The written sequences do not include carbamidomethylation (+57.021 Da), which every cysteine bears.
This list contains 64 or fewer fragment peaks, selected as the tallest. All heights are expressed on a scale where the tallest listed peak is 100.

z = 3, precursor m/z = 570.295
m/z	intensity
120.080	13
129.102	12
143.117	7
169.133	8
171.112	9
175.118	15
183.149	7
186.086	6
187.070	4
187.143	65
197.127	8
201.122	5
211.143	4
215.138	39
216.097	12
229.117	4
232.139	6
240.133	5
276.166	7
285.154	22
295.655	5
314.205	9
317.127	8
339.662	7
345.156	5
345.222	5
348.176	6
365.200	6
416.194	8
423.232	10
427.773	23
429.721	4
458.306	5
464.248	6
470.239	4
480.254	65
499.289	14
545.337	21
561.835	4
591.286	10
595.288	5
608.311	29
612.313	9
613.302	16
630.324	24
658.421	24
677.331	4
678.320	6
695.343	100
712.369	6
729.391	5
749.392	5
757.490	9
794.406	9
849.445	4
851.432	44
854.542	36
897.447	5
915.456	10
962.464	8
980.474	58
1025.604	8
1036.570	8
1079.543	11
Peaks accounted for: imm F at 120.080; int. VA-CO at 143.117; int. VA at 171.112; y1 at 175.118; int. AN at 186.086; int. EG at 187.070; a2 at 187.143; b2-H2O at 197.127; int. VE-CO at 201.122; b2 at 215.138; int. SQ at 216.097; int. VE at 229.117; y2 at 276.166; int. VAN at 285.154; y5-H2O 2+ at 295.655; b3 at 314.205; int. ANM at 317.127; y6-NH3 2+ at 339.662; int. NMV at 345.156; y6 2+ at 348.176; int. VANM at 416.194; y3 at 423.232; y4 at 480.254; b5 at 499.289; y5-NH3 at 591.286; y5 at 608.311; b6-H2O at 612.313; b6-NH3 at 613.302; b6 at 630.324; y6-H2O at 677.331; y6-NH3 at 678.320; y6 at 695.343; b7-NH3 at 712.369; b7 at 729.391; y7 at 794.406; y8 at 851.432; b9-H2O at 897.447; b9 at 915.456; y9-H2O at 962.464; y9 at 980.474; y10 at 1079.543
Suggested sequence: TLVANMVEGVSQGFTR (prob. 99%)
Mods: none; Chemical formula: C73H121N21O24S; Cleavages seen: 13 of 15; Observed mass: 1707.863 Da; Order not shown by the fragments: T1-L2, A4-N5

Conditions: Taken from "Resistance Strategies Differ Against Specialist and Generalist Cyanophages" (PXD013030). Sample details: organism: Synechococcus; treatment: cyanophage infection. The protein sample was treated with trypsin for digestion. The measurements used Q Exactive as the mass spectrometer and HCD for fragmentation.